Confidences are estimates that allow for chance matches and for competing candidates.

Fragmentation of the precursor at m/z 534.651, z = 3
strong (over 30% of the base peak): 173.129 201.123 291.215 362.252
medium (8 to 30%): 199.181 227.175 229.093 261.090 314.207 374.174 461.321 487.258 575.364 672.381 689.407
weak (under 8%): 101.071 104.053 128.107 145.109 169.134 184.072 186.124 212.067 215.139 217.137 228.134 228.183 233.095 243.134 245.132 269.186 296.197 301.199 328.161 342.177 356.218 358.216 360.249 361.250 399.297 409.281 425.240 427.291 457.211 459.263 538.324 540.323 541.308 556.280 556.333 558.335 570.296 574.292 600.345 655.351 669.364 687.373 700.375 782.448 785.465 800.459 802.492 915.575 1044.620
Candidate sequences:
#1 TVLIMELINNVAK[+144.1021], 99%
Elemental formula: C69[13C]3H128N17[15N]O20S; Protein match: ATP synthase F(1) complex catalytic subunit beta, mitochondrial (Atp5f1b, P56480); Location: 213-225; Protein's organism: Mus musculus
What each peak is:
imm. M 104.053
intact tag 145.109
a2 173.129
int LI-28 199.181
b2 201.123
int EL-28 215.139
int IM-28 217.137
int LI 227.175
int IN 228.134
int NN 229.093
int ME-28 233.095
int EL 243.134
int IM 245.132
int ME 261.090
y1 291.215
b3-18 296.197
b3 314.207
int NNV 328.161
int INN 342.177
int ELI 356.218
int LIM 358.216
y2 362.252
int IME 374.174
a4 399.297
b4-18 409.281
b4 427.291
y3 461.321
int LIME 487.258
b5-18 540.323
b5 558.335
y4 575.364
b6-18 669.364
y5-17 672.381
b6 687.373
y5 689.407
b7-18 782.448
y6-17 785.465
b7 800.459
y6 802.492
y7 915.575
y8 1044.620

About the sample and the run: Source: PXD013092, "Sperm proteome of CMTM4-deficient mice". The sample was taken from Mus musculus. Sample details: material: sperm; itraq mix: Cmtm4 knockout and wild type. Proteins were proteolysed with trypsin. The mass spectrometer used for acquisition was Q Exactive.